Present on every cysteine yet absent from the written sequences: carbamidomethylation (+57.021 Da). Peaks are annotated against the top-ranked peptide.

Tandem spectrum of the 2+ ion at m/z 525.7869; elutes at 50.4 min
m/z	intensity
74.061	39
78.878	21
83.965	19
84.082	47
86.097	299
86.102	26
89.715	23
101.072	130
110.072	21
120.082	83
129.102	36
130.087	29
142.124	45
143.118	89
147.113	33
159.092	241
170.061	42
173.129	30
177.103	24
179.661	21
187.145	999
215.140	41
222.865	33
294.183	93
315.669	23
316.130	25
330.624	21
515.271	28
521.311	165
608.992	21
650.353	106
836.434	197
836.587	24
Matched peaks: 187.145 [a2] | 86.097 [imm(L/I)] | 159.092 [imm(W)] | 836.434 [y7] | 521.311 [y5] | 650.353 [y6] | 294.183 [y2] | 120.082 [imm(F)] | 84.082 [imm(K-17)] | 215.140 [b2] | 74.061 [a1] | 129.102 [y1-18] | 147.113 [y1] | 130.087 [y1-17] | 316.130 [int WE]
Call: TIWEGGLFK 99%
Modified residues: none
Calculated monoisotopic mass: 1049.5546 Da
Precursor mass error: +4.4 ppm
Matched intensity: 79%
Backbone bonds with an ion: 5 of 8
Protein match: SUMO-conjugating enzyme UBC9 (SMACR_05584, A0A8S8ZFI8)
Precursor neutral mass: 1049.559 Da
Stretches of unproven order: T1-I2, G5-L7

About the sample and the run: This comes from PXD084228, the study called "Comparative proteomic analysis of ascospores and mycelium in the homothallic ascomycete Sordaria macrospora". Organism: Sordaria macrospora. Sample details: genotype: wild type; medium: SWG medium. Enzyme: trypsin. Acquisition details: instrument Q Exactive HF, fragmentation HCD.